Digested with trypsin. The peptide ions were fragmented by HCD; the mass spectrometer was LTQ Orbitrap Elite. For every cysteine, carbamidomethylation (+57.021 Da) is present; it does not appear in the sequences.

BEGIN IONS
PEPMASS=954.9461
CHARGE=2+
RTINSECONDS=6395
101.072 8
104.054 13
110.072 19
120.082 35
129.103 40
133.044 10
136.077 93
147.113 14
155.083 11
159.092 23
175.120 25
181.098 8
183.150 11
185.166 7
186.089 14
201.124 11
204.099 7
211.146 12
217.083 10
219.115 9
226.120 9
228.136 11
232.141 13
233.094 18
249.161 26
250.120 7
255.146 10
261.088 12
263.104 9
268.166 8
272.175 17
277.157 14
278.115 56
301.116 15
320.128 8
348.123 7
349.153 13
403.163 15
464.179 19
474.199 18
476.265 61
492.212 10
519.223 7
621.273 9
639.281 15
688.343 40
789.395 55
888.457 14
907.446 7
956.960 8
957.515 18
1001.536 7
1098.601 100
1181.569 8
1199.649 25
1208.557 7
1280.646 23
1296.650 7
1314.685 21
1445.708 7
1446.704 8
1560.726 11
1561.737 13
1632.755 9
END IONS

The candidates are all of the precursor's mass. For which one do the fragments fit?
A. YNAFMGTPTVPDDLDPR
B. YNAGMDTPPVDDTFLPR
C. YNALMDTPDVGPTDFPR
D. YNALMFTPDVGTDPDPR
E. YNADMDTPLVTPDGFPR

Select E (YNADMDTPLVTPDGFPR). A count of matched b and y ions gives 5 for A, 5 for B, 7 for C, 5 for D and 15 for E.

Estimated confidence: confident
Marked peaks:
104.054	imm(M)
120.082	imm(F)
136.077	imm(Y)
175.120	y1+
183.150	PL-CO internal
186.089	NA internal
201.124	VT internal
211.146	PL internal
217.083	DT internal
250.120	a2+
255.146	y2-NH3+
261.088	b2-NH3+
272.175	y2+
278.115	b2+
301.116	NAD internal
320.128	DGF internal
348.123	MDT internal
349.153	b3+
464.179	b4+
476.265	y4+
688.343	y6+
789.395	y7+
888.457	y8+
1001.536	y9+
1098.601	y10+
1199.649	y11+
1296.650	y12-H2O+
1314.685	y12+
1445.708	y13+
1446.704	y13+ M+1
1560.726	y14+
1561.737	y14+ M+1